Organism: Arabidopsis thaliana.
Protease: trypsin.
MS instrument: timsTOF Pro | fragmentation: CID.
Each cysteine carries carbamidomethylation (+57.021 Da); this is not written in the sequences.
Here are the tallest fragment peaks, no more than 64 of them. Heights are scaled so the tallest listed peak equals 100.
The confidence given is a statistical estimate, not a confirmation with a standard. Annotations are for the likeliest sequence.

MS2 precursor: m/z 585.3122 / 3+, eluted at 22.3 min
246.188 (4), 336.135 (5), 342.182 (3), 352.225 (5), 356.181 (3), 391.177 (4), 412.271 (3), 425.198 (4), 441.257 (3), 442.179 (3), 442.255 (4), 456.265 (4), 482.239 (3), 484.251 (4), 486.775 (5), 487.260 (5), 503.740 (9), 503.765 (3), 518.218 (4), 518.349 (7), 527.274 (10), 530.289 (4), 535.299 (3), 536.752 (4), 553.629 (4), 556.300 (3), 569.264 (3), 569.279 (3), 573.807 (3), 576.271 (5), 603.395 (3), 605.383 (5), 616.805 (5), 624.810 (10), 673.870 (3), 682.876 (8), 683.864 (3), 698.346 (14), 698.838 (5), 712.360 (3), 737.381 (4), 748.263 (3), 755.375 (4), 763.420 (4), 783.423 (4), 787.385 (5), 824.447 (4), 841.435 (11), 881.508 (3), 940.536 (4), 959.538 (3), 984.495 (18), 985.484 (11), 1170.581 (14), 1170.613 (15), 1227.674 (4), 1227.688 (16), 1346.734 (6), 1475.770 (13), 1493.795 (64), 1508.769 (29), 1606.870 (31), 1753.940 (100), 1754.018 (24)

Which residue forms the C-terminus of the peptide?
Lysine, written K.

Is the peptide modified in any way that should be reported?
Negative.

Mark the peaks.
246.188 is y2 +VK, 486.775 is y8++, 535.299 is y9++ +P, 1227.674 is y11 +GT, 682.876 is y12++ +H, 1493.795 is y13 +E, 1606.870 is y14 +I, 527.274 is b4, 698.346 is b12++, 1508.769 is b13 +L, 442.255 is y7-H2O++, 1346.734 is y12-H2O, 673.870 is y12-H2O++, 1475.770 is y13-H2O, 482.239 is b9-H2O++, 624.810 is b11-H2O++, 1753.940 is parent

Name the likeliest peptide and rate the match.
FIEHGTPAQREELVK
Reliability: very high, 99%

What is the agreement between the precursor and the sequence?
We calculate m/z 585.3126, so the error is -0.6 ppm.

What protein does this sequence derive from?
Pumilio homolog 5 (APUM5, Q9LJX4), residues 685 to 699; the same sequence is also encoded elsewhere (other genes: 3).

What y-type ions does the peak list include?
y2, y8, y9, y11, y12, y13 and y14.

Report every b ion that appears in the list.
b4, b12 and b13.